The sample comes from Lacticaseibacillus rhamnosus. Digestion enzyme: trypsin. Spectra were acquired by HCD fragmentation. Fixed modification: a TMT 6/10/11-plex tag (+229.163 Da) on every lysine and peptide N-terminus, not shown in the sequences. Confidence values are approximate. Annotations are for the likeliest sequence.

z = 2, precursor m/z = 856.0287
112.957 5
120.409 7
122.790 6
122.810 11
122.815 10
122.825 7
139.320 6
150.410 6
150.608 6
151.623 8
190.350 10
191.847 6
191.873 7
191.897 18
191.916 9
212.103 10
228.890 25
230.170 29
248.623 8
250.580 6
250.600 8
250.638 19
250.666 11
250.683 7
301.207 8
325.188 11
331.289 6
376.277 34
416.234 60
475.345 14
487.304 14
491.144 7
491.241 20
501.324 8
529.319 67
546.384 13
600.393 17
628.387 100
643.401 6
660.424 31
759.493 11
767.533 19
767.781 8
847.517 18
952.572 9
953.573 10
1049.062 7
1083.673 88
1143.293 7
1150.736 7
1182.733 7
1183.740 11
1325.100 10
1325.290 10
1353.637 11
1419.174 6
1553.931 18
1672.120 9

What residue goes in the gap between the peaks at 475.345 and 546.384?
Taking the difference yields 71.039, in agreement with alanine (A), residue mass 71.037.

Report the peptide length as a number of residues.
Residues: 12.

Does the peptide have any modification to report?
No modification to report.

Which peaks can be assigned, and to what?
y1 +K	376.277
y2 +V	475.345
y3 +A	546.384
y4 +N	660.424
y5 +V	759.493
y8 +PNL	1083.673
y9 +V	1182.733
b1 +A	301.207
b2 +D	416.234
b3 +L	529.319
b4 +V	628.387
b7 +PNL	952.572
y4-NH3	643.401
a3	501.324
a4	600.393
parent-NH3++	847.517
int(PN)	212.103
int(PNL)	325.188
cleaved tag	230.170
b7 M+1	953.573

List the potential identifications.
ADLVPNLVNAVK (near certain)